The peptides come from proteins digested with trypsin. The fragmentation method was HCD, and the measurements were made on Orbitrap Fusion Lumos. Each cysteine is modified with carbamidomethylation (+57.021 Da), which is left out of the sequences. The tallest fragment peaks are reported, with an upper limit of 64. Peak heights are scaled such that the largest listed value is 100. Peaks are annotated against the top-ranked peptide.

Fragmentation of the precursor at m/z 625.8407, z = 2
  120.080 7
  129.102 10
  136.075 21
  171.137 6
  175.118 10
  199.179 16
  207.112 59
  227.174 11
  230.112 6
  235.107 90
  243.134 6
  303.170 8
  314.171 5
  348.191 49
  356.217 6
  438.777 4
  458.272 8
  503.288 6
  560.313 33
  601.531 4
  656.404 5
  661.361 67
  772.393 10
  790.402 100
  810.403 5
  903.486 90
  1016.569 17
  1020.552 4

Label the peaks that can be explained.
175.118 is y1 +R, 503.288 is y4 +NIT, 560.313 is y5 +G, 661.361 is y6 +T, 790.402 is y7 +E, 903.486 is y8 +L, 1016.569 is y9 +I, 235.107 is b2 +AY, 348.191 is b3 +I, 772.393 is y7-H2O, 207.112 is a2, 199.179 is IL-CO internal, 227.174 is IL internal, 243.134 is LE internal, 356.217 is ILE internal, 136.075 is Imm-Y

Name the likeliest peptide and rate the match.
AYILETGNITR
Confidence in the match: high, 99%